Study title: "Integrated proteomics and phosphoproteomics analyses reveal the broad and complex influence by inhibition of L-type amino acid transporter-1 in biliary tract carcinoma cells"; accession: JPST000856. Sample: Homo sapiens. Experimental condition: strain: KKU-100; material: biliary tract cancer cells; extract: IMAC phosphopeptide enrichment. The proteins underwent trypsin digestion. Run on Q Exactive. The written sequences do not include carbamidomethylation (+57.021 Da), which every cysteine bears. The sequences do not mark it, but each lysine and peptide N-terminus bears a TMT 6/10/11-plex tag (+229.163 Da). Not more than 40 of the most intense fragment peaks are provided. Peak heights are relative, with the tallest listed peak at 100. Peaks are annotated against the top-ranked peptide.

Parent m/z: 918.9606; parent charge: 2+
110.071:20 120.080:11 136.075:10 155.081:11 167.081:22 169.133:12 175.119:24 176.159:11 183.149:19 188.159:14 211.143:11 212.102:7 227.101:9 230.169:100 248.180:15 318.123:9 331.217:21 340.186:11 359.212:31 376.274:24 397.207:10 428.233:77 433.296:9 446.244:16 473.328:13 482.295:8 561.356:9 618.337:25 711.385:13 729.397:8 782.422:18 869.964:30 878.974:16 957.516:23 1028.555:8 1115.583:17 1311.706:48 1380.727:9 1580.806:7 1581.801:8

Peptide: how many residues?
14 residues in total.

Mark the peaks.
230.17 (cleaved tag) | 428.23 (b2-H3PO4+) | 1311.71 (y12+) | 359.21 (b1+) | 869.96 (precursor-H3PO4++) | 618.34 (y5+) | 175.12 (y1+) | 957.52 (y8+) | 331.22 (a1+) | 183.15 (internal PL-CO) | 782.42 (b6-H3PO4+) | 1115.58 (y10+) | 711.39 (b5-H3PO4+) | 340.19 (internal PLE) | 211.14 (internal PL) | 397.21 (internal PLEG) | 1380.73 (y13-H3PO4+) | 318.12 (y2-NH3+) | 1028.56 (y9+)

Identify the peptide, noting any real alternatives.
ES(ph)PVSAPLEGLICR
Estimated confidence: 98%

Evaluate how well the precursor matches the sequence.
Using the theoretical m/z of 918.9600, one obtains an error of +0.6 ppm.

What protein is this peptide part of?
Nuclear receptor corepressor 1 (NCOR1, O75376), residues 1262 to 1275.

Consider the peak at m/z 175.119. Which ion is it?
m/z 175.119 is identified as y1+, representing the last residue (R), charge 1+.

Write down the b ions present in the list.
b1.